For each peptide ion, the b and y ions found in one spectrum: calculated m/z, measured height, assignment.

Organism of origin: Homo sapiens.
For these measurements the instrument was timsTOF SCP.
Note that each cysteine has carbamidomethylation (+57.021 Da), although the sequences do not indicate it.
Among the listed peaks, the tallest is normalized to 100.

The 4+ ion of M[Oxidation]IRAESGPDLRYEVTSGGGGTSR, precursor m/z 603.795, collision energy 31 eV
477.242(56) (y5)
534.263(40) (y6)
591.284(15) (y7)
617.308(48) (b5)
678.317(32) (y8)
767.870(100) (b13(2+))
817.404(69) (b14(2+))
867.928(44) (b15(2+))

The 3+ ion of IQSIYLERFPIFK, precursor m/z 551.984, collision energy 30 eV
294.181(58) (y2)
329.182(61) (b3)
407.265(78) (y3)
468.769(84) (y7(2+))
504.318(60) (y4)
525.311(75) (y8(2+))
575.816(63) (b9(2+))
605.329(46) (b5)
606.842(53) (y9(2+))
706.900(100) (y11(2+))
754.419(95) (b12(2+))
770.930(67) (y12(2+))
807.488(49) (y6)
936.530(31) (y7)

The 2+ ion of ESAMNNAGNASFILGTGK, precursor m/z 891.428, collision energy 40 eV
305.182(44) (y3)
362.203(100) (y4)
475.287(42) (y5)
533.202(35) (b5)
588.372(19) (y6)
647.245(33) (b6)
718.282(13) (b7)
735.440(16) (y7)
822.472(24) (y8)
893.509(25) (y9)
960.384(27) (b10)
1007.552(35) (y10)
1047.416(31) (b11)
1064.573(26) (y11)
1135.611(20) (y12)
1363.696(22) (y14)

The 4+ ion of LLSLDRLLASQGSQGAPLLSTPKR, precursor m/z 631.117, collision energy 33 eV
400.267(10) (y3)
456.287(100) (y8(2+))
501.314(74) (y4)
588.346(89) (y5)
627.862(96) (y12(2+))
701.430(24) (y6)
855.979(59) (y17(2+))
911.567(82) (y8)
1039.626(82) (y10)

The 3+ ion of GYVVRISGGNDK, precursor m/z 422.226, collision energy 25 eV
320.160(80) (b3)
388.227(64) (b7(2+))
473.259(100) (y9(2+))
490.226(54) (y5)
522.793(60) (y10(2+))
577.258(25) (y6)

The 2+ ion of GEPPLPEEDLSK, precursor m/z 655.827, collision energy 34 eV
347.229(92) (y3)
462.256(71) (y4)
720.341(47) (y6)
720.356(100) (b7)
817.394(58) (y7)
930.478(32) (y8)
1027.531(41) (y9)

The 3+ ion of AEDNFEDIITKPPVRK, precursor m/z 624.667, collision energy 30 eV
298.698(75) (y5(2+))
303.214(27) (y2)
316.114(39) (b3)
413.269(61) (y7(2+))
430.157(84) (b4)
469.811(73) (y8(2+))
499.335(36) (y4)
577.225(37) (b5)
583.866(52) (y10(2+))
596.388(67) (y5)
648.388(81) (y11(2+))
721.922(76) (y12(2+))
724.483(29) (y6)
778.943(65) (y13(2+))
821.295(65) (b7)
825.531(34) (y7)
836.457(100) (y14(2+))
900.978(82) (y15(2+))
934.379(36) (b8)
938.615(34) (y8)
1047.463(44) (b9)

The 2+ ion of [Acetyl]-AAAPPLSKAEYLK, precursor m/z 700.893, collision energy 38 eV
256.129(56) (b3)
423.260(88) (y3)
552.303(52) (y4)
751.435(94) (y6)
838.467(100) (y7)
951.551(18) (y8)
1048.604(38) (y9)
1145.656(49) (y10)

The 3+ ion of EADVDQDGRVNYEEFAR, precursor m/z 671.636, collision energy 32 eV
415.182(60) (b4)
522.267(32) (y4)
543.247(100) (b10(2+))
592.296(9) (y9(2+))
600.268(64) (b11(2+))
620.807(76) (y10(2+))
651.310(65) (y5)
742.350(98) (y12(2+))
799.863(57) (y13(2+))
849.398(31) (y14(2+))
906.911(67) (y15(2+))
928.416(63) (y7)
1027.484(63) (y8)

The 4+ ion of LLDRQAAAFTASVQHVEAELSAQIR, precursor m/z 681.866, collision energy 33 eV
384.722(80) (b7(2+))
416.262(51) (y3)
444.251(69) (y8(2+))
487.299(30) (y4)
544.298(100) (b10(2+))
574.331(81) (y5)
579.817(73) (b11(2+))
626.362(46) (b5)
626.836(51) (y11(2+))
687.415(63) (y6)
697.399(78) (b6)
768.436(32) (b7)
783.915(64) (y14(2+))
819.434(72) (y15(2+))
839.473(71) (b8)
869.958(77) (y16(2+))
887.495(42) (y8)
943.492(58) (y17(2+))
979.010(52) (y18(2+))
986.542(64) (b9)
1019.521(81) (b19(2+))
1115.605(7) (y10)